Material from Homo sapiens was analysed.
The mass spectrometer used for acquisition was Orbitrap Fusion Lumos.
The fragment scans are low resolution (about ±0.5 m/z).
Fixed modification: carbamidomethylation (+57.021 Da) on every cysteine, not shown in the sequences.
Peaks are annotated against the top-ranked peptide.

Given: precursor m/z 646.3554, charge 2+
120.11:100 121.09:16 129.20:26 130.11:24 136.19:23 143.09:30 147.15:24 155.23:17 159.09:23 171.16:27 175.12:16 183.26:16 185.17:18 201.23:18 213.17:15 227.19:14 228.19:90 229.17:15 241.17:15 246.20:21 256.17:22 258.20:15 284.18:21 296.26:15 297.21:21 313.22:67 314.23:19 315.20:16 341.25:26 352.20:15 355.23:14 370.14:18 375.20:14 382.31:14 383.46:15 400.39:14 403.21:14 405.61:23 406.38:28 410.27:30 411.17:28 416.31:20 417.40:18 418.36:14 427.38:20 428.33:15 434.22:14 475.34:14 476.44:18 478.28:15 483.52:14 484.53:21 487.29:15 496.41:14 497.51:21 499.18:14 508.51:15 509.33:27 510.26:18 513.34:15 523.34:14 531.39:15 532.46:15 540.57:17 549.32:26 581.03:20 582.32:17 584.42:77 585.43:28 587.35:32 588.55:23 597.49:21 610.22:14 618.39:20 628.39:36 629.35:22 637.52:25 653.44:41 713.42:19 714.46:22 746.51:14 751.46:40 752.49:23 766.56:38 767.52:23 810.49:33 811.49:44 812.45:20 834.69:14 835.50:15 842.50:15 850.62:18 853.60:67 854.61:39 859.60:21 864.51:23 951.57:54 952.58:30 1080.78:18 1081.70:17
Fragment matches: y1 at 147.15 | y2 at 246.20 | y4 at 416.31 | y5 at 487.29 | y6 at 584.42 | y7 at 751.46 | y8 at 864.51 | y9 at 951.57 | y9++ at 476.44 | b2 at 171.16 | b3 at 228.19 | b4 at 341.25 | b5 at 428.33 | y7-H3PO4 at 653.44 | y8-H3PO4 at 766.56 | y9-H3PO4 at 853.60 | y12-H3PO4 at 1080.78 | b5-H2O at 410.27 | b6-H2O at 523.34 | b10-H3PO4 at 835.50 | a2 at 143.09 | a4 at 313.22 | prec-H3PO4++ at 597.49 | prec-H2O++ at 637.52 | y6 isotope at 585.43 | y7 isotope at 752.49 | y8-H3PO4 isotope at 767.52 | y9-H3PO4 isotope at 854.61 | y9 isotope at 952.58
Peptide matches:
* LGGLSIS(+79.97)PAGIVK: 99%
Mods: phosphorylation on S7; Matched intensity: 40%; Source protein: Histone deacetylase 11 (HDAC11, Q96DB2); Location: 268-280; Organism: Homo sapiens; Order taken from the database: L1-G2, G10-I11